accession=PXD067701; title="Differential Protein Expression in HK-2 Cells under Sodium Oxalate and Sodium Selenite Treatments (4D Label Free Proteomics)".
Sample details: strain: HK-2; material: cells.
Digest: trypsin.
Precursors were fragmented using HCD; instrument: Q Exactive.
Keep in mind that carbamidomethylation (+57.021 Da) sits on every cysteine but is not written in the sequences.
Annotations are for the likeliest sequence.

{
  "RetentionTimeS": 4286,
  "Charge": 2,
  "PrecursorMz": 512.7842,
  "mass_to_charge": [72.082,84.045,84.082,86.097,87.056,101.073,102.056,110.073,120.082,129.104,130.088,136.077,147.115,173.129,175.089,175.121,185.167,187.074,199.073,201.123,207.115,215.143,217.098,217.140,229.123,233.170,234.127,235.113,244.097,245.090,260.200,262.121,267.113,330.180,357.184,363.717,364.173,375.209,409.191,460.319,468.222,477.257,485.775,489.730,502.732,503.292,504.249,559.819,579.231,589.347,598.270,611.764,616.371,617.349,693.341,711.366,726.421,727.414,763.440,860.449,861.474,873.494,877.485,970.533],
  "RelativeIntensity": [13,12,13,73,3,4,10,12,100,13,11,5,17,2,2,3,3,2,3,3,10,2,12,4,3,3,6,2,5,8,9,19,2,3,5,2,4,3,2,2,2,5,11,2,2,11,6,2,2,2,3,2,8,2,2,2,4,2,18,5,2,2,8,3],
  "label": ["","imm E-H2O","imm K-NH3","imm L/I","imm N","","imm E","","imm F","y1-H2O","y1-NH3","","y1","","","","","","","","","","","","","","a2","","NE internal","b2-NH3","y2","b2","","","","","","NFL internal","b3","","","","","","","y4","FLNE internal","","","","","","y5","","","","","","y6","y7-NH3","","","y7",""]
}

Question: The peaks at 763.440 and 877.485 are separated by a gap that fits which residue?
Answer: That is a gap of 114.045, so it matches asparagine (N) (residue mass 114.043).

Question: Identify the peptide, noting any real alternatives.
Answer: FNFLNEIK
Estimated confidence: high

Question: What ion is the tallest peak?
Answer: Identity of m/z 120.082: imm F - the immonium ion of phenylalanine.

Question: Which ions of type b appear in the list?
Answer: b2 and b3.